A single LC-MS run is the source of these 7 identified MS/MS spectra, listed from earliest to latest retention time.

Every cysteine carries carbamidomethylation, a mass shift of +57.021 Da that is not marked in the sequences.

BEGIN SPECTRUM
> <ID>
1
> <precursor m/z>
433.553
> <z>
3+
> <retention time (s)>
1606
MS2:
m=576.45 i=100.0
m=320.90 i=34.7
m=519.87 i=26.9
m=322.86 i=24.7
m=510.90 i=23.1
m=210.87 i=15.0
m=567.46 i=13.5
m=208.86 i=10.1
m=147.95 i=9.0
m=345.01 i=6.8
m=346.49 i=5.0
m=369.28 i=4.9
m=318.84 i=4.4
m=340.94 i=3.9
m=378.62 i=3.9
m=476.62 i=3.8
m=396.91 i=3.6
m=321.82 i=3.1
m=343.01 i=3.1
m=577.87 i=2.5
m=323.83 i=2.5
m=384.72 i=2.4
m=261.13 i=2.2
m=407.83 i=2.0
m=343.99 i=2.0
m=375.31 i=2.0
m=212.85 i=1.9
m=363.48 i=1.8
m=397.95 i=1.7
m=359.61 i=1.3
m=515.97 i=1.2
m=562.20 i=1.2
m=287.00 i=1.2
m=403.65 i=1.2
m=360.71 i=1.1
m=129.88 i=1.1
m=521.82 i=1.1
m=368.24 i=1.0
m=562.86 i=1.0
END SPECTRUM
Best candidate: KRQHSADQSLE
Confidence in the match: highly likely, 90%
Fragment annotation: 147.95: y1 +E | 261.13: y2 +L | 519.87: b9(2+) | 576.45: b10(2+) +L | 322.86: y6-H2O(2+) | 510.90: b9-H2O(2+) | 567.46: b10-H2O(2+)

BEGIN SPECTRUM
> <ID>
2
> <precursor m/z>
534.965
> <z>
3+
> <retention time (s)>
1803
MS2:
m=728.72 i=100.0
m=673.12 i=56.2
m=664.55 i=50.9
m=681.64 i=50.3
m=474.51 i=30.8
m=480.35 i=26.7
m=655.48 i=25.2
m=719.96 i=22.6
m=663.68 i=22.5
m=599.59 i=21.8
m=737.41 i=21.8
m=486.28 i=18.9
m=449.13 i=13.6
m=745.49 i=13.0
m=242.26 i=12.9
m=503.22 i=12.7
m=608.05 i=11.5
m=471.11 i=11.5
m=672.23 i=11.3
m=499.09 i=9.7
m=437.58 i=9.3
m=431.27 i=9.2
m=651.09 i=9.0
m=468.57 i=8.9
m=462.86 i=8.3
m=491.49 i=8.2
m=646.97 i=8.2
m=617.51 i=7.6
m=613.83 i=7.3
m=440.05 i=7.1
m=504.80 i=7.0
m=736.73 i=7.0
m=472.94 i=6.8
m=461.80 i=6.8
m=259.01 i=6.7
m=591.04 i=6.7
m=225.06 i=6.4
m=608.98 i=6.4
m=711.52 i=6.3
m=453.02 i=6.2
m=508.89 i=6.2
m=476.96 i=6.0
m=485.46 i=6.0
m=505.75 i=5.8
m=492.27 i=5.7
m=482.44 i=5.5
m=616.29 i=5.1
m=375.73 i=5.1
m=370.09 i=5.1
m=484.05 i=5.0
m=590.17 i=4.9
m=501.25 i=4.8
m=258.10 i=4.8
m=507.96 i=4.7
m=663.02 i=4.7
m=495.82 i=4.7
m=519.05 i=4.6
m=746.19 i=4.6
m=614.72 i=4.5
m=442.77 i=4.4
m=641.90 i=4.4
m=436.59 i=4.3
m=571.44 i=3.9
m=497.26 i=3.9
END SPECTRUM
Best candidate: LQQNSKKIKSATQE
Confidence in the match: almost certain, 99%
Fragment annotation: 617.51: y11(2+) | 681.64: y12(2+) +Q | 745.49: y13(2+) +Q | 242.26: b2 +LQ | 370.09: b3 +Q | 471.11: b8(2+) | 664.55: b12(2+) | 728.72: b13(2+) +Q | 486.28: b13(3+) | 431.27: y4-NH3 | 655.48: b12-H2O(2+)

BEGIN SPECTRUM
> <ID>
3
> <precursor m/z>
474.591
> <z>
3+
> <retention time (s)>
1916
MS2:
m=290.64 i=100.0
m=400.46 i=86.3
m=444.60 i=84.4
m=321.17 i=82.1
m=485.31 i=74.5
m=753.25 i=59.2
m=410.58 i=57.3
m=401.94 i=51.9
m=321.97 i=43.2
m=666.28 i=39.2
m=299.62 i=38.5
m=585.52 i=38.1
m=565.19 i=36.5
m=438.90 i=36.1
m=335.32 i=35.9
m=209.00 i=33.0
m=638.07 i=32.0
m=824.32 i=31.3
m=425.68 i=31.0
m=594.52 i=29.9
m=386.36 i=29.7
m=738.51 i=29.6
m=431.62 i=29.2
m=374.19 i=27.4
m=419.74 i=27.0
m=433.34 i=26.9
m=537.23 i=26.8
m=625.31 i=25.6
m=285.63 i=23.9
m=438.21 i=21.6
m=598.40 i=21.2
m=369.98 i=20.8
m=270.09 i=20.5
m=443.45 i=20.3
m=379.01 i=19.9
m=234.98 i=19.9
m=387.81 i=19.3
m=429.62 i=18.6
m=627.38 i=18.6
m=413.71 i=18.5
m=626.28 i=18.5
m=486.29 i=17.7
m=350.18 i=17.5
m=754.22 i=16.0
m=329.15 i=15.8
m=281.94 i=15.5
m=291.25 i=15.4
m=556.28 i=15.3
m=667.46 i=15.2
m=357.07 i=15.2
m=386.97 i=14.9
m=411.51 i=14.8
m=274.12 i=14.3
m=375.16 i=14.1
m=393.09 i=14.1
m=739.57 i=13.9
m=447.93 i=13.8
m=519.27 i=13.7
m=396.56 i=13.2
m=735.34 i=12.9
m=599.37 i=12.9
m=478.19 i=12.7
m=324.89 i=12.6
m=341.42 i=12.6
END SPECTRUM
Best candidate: RLSKLASTSKDSE
Confidence in the match: almost certain, 99%
Fragment annotation: 234.98: y2 +SE | 350.18: y3 +D | 478.19: y4 +K | 565.19: y5 +S | 666.28: y6 +T | 753.25: y7 +S | 824.32: y8 +A | 270.09: b2 +RL | 485.31: b4 +SK | 598.40: b5 +L | 299.62: b5(2+) | 335.32: b6(2+) +A | 594.52: b11(2+) | 638.07: b12(2+) +S | 425.68: b12(3+) | 329.15: a3 | 486.29: b4 13C | 667.46: y6 13C | 754.22: y7 13C

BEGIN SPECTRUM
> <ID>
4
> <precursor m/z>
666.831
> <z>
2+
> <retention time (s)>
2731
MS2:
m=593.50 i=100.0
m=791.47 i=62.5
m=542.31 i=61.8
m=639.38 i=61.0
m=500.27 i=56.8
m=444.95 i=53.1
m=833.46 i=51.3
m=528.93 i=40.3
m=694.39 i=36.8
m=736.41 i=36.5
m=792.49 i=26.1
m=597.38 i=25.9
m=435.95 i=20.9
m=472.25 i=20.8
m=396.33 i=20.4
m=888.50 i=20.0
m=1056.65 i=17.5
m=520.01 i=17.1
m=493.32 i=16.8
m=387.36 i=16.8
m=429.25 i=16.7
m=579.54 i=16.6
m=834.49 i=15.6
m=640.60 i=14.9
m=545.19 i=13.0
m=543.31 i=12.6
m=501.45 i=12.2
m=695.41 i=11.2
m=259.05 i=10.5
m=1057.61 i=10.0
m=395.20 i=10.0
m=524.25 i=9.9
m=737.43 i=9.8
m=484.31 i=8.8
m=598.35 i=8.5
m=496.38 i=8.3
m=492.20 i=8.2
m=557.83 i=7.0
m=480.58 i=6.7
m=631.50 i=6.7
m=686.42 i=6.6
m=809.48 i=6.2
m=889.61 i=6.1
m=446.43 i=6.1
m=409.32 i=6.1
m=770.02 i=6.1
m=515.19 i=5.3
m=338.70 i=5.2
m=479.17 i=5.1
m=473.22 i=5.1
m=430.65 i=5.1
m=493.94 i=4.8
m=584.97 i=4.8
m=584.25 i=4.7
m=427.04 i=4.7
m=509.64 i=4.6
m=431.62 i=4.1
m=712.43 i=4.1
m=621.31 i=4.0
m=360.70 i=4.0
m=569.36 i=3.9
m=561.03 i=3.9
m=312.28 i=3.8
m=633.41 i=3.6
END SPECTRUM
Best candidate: GTGGRAPPPPPAEE
Confidence in the match: almost certain, 99%
Fragment annotation: 542.31: y5 | 639.38: y6 +P | 736.41: y7 +P | 833.46: y8 +P | 429.25: b5 | 500.27: b6 +A | 597.38: b7 +P | 694.39: b8 +P | 791.47: b9 +P | 396.33: b9(2+) | 888.50: b10 +P | 444.95: b10(2+) | 493.32: b11(2+) +P | 1056.65: b12 +A | 528.93: b12(2+) | 593.50: b13(2+) +E | 259.05: y2-H2O | 524.25: y5-H2O | 621.31: y6-H2O | 472.25: a6 | 569.36: a7 | 501.45: b6 13C | 543.31: y5 13C | 598.35: b7 13C | 695.41: b8 13C | 737.43: y7 13C | 792.49: b9 13C | 834.49: y8 13C | 889.61: b10 13C | 1057.61: b12 13C

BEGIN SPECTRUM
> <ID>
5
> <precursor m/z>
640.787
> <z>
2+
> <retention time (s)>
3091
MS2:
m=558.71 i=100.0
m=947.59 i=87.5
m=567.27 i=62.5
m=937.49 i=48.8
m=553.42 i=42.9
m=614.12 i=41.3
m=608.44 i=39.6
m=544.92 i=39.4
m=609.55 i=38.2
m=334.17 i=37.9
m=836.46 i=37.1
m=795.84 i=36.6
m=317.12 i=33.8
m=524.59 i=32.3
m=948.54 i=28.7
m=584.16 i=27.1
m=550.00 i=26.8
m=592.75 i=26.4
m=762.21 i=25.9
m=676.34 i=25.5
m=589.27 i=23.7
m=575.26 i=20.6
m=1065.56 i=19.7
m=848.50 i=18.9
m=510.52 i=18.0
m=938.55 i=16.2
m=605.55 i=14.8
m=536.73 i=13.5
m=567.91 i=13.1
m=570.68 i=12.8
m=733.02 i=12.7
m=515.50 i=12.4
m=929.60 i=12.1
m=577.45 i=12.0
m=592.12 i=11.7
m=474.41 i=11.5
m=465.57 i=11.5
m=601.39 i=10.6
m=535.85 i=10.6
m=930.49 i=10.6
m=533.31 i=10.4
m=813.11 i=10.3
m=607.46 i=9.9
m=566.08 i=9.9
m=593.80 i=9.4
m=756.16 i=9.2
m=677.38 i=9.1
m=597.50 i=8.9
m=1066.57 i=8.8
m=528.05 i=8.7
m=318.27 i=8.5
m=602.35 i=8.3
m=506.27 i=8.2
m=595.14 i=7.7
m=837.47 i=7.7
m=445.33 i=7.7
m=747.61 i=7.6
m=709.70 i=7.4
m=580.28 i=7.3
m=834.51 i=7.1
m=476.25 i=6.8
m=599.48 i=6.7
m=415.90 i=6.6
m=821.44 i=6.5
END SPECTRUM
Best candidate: NTQTCSRVWE
Confidence in the match: almost certain, 99%
Fragment annotation: 334.17: y2 +WE | 589.27: y4 +RV | 676.34: y5 +S | 836.46: y6 +C | 937.49: y7 +T | 1065.56: y8 +Q | 533.31: y8(2+) | 445.33: b4 | 848.50: b7 +CSR | 947.59: b8 +V | 677.38: y5 13C | 837.47: y6 13C | 938.55: y7 13C | 948.54: b8 13C | 1066.57: y8 13C

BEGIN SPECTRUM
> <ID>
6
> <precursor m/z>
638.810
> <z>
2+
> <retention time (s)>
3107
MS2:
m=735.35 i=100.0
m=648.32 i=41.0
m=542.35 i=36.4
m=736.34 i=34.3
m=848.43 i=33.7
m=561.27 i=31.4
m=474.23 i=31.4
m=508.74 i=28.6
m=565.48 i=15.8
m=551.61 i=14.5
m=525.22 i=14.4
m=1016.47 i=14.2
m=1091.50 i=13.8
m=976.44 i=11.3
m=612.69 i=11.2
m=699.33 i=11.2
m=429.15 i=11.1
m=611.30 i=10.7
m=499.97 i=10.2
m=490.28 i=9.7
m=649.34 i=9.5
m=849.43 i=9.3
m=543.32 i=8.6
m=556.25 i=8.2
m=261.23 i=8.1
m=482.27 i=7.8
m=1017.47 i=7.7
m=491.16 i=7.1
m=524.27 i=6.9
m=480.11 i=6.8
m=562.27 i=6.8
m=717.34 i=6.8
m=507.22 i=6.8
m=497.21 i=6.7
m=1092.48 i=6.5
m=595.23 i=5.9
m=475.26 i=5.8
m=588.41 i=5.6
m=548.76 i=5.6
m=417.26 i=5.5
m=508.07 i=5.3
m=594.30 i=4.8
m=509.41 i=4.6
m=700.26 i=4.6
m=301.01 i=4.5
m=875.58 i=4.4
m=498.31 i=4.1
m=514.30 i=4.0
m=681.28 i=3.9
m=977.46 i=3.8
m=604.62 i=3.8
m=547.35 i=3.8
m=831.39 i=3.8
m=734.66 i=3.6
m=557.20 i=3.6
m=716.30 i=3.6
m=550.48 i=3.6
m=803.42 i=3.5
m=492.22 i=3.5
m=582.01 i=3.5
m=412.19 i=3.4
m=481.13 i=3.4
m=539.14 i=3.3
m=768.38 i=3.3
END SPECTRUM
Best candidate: NADQLSSSGRIE
Confidence in the match: almost certain, 99%
Fragment annotation: 261.23: y2 +IE | 417.26: y3 +R | 474.23: y4 +G | 561.27: y5 +S | 648.32: y6 +S | 735.35: y7 +S | 848.43: y8 +L | 976.44: y9 +Q | 1091.50: y10 +D | 301.01: b3 +NAD | 429.15: b4 +Q | 542.35: b5 +L | 716.30: b7 +SS | 803.42: b8 +S | 1016.47: b10 +GR | 508.74: b10(2+) | 565.48: b11(2+) +I | 717.34: y7-H2O | 831.39: y8-NH3 | 412.19: b4-NH3 | 524.27: b5-H2O | 525.22: b5-NH3 | 611.30: b6-H2O | 699.33: b7-NH3 | 514.30: a5 | 475.26: y4 13C | 562.27: y5 13C | 649.34: y6 13C | 700.26: b7-NH3 13C | 736.34: y7 13C | 849.43: y8 13C | 977.46: y9 13C | 1017.47: b10 13C | 1092.48: y10 13C

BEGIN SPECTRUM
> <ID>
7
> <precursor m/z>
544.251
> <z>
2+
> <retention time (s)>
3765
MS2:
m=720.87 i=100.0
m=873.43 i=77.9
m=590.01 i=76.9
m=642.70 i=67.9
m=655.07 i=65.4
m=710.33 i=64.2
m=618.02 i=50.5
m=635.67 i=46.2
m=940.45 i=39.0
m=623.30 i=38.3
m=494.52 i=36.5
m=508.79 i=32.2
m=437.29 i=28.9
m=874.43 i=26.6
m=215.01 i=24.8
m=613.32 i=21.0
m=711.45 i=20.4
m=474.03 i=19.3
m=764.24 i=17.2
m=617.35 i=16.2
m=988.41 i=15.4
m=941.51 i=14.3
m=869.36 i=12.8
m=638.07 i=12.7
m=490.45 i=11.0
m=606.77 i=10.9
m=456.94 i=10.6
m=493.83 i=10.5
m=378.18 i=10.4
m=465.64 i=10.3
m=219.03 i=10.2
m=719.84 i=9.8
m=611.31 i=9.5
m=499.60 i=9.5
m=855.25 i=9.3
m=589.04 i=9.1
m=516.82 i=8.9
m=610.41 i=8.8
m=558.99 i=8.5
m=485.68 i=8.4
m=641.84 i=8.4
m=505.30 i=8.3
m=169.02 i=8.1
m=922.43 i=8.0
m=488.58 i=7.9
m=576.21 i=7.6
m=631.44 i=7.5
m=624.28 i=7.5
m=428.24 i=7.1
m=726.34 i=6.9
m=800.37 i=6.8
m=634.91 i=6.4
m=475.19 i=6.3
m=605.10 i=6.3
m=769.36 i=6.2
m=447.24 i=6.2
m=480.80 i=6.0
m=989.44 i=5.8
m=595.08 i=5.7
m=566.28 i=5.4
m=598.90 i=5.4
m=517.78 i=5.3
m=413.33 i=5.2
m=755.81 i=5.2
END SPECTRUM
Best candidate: VDYSEKFAE
Confidence in the match: almost certain, 99%
Fragment annotation: 219.03: y2 +AE | 623.30: y5 +EKF | 710.33: y6 +S | 873.43: y7 +Y | 988.41: y8 +D | 215.01: b2 +VD | 378.18: b3 +Y | 869.36: b7 | 940.45: b8 +A | 428.24: y7-H2O(2+) | 447.24: b4-H2O | 576.21: b5-H2O | 922.43: b8-H2O | 566.28: a5 | 437.29: y7(2+) or a4 | 624.28: y5 13C | 711.45: y6 13C | 874.43: y7 13C | 941.51: b8 13C | 989.44: y8 13C

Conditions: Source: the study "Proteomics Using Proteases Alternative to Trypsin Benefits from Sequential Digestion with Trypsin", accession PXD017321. The biological source of the sample is Schizosaccharomyces pombe OY26. Experimental condition: strain: oy26; material: whole cell lysate; extract: in-gel digest with GluC. Protease: Glu-C. The mass spectrometer used was LTQ Orbitrap Elite, with CID as the fragmentation method. Low-resolution MS/MS; allow 0.5 m/z on fragment masses.